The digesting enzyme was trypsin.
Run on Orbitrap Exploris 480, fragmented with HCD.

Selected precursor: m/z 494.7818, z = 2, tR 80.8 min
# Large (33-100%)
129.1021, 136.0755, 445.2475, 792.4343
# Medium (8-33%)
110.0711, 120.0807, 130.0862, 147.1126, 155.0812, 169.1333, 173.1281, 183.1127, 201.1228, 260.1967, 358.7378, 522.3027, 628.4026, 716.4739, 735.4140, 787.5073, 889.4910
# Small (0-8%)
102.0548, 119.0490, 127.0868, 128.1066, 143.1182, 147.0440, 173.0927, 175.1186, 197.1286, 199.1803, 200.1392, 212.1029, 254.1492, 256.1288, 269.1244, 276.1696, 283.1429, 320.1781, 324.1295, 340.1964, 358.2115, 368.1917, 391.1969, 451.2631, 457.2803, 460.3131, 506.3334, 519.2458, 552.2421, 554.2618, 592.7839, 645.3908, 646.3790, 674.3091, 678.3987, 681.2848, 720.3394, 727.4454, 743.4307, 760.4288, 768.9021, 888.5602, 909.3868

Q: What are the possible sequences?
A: VPGGGVAYIR [99%]

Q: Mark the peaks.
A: 175.1186 (y1 +R), 451.2631 (y3 +YI), 522.3027 (y4 +A), 678.3987 (y6 +GV), 735.4140 (y7 +G), 792.4343 (y8 +G), 889.4910 (y9 +P), 445.2475 (y9++), 197.1286 (b2 +VP), 254.1492 (b3 +G), 368.1917 (b5 +GG), 169.1333 (a2), 340.1964 (a5), 127.0868 (PG-CO internal), 155.0812 (PG internal), 212.1029 (PGG internal), 269.1244 (PGGG internal), 391.1969 (GVAY internal), 136.0755 (imm(Y))